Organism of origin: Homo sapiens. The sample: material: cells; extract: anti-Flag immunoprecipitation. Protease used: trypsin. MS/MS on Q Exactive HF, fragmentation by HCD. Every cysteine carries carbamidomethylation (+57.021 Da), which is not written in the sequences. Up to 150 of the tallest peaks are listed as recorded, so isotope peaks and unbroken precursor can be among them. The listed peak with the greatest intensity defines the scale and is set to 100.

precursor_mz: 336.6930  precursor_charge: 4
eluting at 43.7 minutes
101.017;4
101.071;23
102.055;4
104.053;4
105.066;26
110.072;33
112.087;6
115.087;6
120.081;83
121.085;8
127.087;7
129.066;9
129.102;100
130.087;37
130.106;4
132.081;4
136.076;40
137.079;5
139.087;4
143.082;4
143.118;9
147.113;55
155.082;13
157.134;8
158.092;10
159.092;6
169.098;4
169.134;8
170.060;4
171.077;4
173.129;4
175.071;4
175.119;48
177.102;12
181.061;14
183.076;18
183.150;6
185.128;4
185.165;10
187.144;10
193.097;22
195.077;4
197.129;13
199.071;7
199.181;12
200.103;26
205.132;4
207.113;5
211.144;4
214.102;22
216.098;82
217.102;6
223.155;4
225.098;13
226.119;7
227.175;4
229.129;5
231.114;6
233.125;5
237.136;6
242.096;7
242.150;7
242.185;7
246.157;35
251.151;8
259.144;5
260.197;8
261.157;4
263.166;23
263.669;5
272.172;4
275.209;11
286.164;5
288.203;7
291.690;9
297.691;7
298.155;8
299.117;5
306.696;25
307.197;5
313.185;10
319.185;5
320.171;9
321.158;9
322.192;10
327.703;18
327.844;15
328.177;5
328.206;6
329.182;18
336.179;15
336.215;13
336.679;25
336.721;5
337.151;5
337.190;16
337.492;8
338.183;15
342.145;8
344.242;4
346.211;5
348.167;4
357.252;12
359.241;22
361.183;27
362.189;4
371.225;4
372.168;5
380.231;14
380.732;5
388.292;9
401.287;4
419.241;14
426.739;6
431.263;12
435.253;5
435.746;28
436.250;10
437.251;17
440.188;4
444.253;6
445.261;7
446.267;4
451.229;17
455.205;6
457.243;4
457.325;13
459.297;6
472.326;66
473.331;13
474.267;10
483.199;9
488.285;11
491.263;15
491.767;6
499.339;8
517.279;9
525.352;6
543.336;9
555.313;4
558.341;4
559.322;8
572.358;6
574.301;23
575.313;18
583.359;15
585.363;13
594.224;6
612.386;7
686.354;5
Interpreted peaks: 147.113 = y1 +K | 275.209 = y2 +K | 388.292 = y3 +I | 525.352 = y4 +H | 612.386 = y5 +S | 306.696 = y5^2 | 380.231 = y6^2 +F | 216.098 = b2 +SQ | 329.182 = b3 +L | 457.243 = b4 +Q | 129.102 = y1-H2O | 130.087 = y1-NH3 | 297.691 = y5-H2O^2 | 371.225 = y6-H2O^2 | 435.253 = y7-H2O^2 | 435.746 = y7-NH3^2 | 199.071 = b2-NH3 | 320.171 = internal SHI-H2O | 338.183 = internal SHI | 372.168 = internal FSH | 517.279 = internal LQQF | 101.071 = immonium Q | 110.072 = immonium H | 120.081 = immonium F | 121.085 = immonium F+i | 130.106 = y1-H2O+i | 217.102 = b2+i | 307.197 = y5^2+i | 380.732 = y6^2+i | 436.250 = y7-NH3^2+i
Proposed peptide: SQLQQFSHIKK (almost certain, 99%)
Modifications: none
Calculated mass: 1342.7357 Da
Mass error: +5.3 ppm
Share of listed intensity explained: 34%
Backbone bonds with an ion: 9 of 10
Protein match: Zinc finger CCCH domain-containing protein 4 (ZC3H4, Q9UPT8)
Protein positions: 954-964
Order not fixed by the main ion series: S1-Q2